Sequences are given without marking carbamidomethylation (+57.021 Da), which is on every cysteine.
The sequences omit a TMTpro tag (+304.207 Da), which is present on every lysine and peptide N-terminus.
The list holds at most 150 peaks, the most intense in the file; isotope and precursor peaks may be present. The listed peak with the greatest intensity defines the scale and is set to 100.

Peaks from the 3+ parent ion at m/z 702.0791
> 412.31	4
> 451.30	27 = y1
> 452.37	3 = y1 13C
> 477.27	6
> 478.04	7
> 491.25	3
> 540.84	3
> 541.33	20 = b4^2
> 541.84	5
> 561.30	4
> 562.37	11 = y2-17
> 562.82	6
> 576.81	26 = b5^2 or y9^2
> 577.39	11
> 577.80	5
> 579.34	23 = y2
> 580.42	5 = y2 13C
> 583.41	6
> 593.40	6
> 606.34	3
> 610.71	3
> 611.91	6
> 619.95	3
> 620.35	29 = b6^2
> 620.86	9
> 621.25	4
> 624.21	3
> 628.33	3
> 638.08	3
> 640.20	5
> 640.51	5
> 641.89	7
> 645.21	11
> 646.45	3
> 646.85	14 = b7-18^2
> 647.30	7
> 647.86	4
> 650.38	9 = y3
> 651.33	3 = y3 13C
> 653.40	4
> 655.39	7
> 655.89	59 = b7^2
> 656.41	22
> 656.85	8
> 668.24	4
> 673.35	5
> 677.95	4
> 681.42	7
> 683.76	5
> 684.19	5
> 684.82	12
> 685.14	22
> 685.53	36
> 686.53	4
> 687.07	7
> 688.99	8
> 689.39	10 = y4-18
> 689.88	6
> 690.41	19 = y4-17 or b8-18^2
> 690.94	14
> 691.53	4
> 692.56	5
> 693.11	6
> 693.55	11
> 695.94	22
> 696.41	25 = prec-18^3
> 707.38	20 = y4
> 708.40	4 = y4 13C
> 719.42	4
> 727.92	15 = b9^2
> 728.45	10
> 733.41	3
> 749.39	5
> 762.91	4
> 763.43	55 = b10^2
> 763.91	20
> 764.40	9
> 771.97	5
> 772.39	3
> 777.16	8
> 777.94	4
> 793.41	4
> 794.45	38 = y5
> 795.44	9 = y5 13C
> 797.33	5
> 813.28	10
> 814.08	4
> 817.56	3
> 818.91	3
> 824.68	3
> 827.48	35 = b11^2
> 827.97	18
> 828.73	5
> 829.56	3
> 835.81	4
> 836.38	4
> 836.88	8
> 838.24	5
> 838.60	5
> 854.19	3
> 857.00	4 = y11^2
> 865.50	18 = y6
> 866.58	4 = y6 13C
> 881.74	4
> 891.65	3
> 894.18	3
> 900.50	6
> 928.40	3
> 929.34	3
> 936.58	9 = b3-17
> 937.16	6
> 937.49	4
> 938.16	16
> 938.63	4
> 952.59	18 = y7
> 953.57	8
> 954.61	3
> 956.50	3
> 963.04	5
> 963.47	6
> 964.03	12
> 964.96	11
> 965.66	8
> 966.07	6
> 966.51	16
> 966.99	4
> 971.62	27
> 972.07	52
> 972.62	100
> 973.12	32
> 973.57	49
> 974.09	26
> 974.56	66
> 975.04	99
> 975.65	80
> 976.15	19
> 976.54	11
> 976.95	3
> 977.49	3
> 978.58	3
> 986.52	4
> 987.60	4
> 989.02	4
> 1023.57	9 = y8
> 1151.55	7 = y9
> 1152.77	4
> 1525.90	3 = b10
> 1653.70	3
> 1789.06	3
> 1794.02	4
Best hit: SKEQASASGAQK (firm, 99%)
Mods: only the fixed ones
Elemental formula: C71[13C]21H157N19[15N]6O29
Intensity explained: 30%
Bonds covered: 10 of 11
Neutral mass: 2103.215 Da
Cleavage: one end was not made by the enzyme
Residues the ladder does not order: K2-E3

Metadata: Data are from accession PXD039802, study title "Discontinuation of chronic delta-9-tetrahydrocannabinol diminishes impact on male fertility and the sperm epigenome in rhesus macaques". Sample from Macaca mulatta. The digest was prepared with trypsin. Instrument used: Orbitrap Fusion. Expect fragment mass errors of up to 0.5 m/z.